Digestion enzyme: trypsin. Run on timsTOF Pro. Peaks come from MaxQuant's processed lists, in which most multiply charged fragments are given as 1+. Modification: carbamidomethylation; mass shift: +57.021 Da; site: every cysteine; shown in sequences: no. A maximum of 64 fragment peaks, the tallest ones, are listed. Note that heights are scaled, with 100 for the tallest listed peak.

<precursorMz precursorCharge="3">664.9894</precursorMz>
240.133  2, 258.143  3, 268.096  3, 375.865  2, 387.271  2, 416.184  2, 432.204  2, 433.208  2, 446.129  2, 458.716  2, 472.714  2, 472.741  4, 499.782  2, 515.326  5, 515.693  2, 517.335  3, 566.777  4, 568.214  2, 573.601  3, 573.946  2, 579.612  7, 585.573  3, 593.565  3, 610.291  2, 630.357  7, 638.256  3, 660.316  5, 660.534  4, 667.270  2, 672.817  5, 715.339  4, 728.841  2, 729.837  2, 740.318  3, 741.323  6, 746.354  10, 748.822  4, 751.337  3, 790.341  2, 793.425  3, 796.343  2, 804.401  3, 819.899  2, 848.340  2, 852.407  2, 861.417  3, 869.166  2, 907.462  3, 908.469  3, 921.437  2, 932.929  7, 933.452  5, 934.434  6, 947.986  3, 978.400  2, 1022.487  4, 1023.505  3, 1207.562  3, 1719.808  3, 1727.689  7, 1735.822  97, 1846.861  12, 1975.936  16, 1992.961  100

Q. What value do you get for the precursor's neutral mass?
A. Evaluating 3 × (m/z − 1.00728) gives 1991.946 Da.

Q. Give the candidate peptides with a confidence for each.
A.
#1 KEPFFHGQDNYDQLVR | almost certain

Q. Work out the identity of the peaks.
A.
ion	m/z
p	1992.961
y14	1735.822
y15-H2O	1846.861
y12^2	746.354
y5	630.357
y15^2	932.929
y11^2	672.817
y4	515.326
y8	1022.487
y9-H2O^2	566.777
y10	1207.562
b14	1719.808
y6	793.425
b2	258.143
y7	907.462
b2-H2O	240.133
internal FFH	432.204
y3	387.271
y13^2	819.899

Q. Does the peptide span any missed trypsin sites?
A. The number of missed sites is 1: after K1.